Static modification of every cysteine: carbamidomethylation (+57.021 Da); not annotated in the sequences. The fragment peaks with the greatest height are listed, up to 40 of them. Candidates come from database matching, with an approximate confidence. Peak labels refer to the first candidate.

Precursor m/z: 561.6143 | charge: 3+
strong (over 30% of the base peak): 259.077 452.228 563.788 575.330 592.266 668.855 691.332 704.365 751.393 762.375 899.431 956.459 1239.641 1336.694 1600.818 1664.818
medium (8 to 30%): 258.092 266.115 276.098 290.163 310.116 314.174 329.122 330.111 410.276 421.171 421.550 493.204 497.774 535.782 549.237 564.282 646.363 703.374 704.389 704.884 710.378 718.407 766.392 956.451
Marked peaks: [(592.266, "y4"), (691.332, "y5"), (762.375, "y6"), (899.431, "y7"), (956.451, "y8"), (563.788, "y10 2+"), (1239.641, "y11"), (1336.694, "y12"), (668.855, "y12 2+"), (704.365, "y13 2+"), (276.098, "b2"), (258.092, "b2-H2O"), (259.077, "b2-NH3"), (329.122, "b3-H2O"), (330.111, "b3-NH3"), (766.392, "b8-H2O"), (452.228, "b9-H2O 2+"), (575.330, "PLGLGH internal")]
Peptide call: QM[+15.9949]APLGLGHAVWCAR
Confidence: firm
Lower-ranked matches: none found
Elemental formula: C73H115N23O19S2
Calculated mass: 1681.8181 Da
Precursor error: +1.8 ppm
Bonds covered: 9 of 14
Organism: Caulobacter vibrioides
Precursor neutral mass: 1681.821 Da
Stretches of unproven order: Q1-M2, G6-L7, W12-R15

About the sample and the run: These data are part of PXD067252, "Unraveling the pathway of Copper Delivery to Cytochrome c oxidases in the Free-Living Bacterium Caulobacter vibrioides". Sample source (organism): Caulobacter vibrioides NA1000. Sample details: strain: NA1000; material: whole cells. Proteins were proteolysed with trypsin. For these measurements the instrument was timsTOF Pro.